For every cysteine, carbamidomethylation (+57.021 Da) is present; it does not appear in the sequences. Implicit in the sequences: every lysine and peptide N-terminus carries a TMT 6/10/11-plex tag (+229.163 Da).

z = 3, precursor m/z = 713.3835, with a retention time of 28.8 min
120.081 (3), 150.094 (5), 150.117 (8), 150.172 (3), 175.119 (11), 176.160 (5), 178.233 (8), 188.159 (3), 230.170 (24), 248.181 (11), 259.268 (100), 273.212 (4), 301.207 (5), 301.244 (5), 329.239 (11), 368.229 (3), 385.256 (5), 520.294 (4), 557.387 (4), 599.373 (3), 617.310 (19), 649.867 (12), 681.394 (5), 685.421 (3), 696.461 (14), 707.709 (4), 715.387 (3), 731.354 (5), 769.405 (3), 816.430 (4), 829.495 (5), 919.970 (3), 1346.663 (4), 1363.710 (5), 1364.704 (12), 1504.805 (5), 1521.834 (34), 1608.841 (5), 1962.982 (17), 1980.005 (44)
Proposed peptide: ANSN(deam)NFSKTNAQQVR [good] or AN(deam)SNNFSKTNAQQVR [speculative]
The peaks do not settle the modification site.
Molecular formula: C84[13C]8H150N26[15N]2O30 | Matched intensity: 30% | Cleavages seen: 8 of 14 | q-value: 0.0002
Annotated peaks for the first candidate:
y1: 175.119
y6: 715.387
y7: 816.430
y11: 1521.834
b1: 301.207
b4: 617.310
b5: 731.354
b10²⁺: 769.405
b11: 1608.841
y11-NH3: 1504.805
a1: 273.212
precursor-NH3³⁺: 707.709
imm(F): 120.081
intact tag: 230.170

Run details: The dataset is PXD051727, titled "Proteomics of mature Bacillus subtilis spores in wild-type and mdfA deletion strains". The sample was prepared from Bacillus subtilis PY79. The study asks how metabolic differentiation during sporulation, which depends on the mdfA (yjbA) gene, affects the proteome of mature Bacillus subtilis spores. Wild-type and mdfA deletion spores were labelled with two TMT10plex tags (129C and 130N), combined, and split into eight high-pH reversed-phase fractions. Peptides were produced with trypsin as the protease. Instrument for these spectra: Orbitrap Fusion.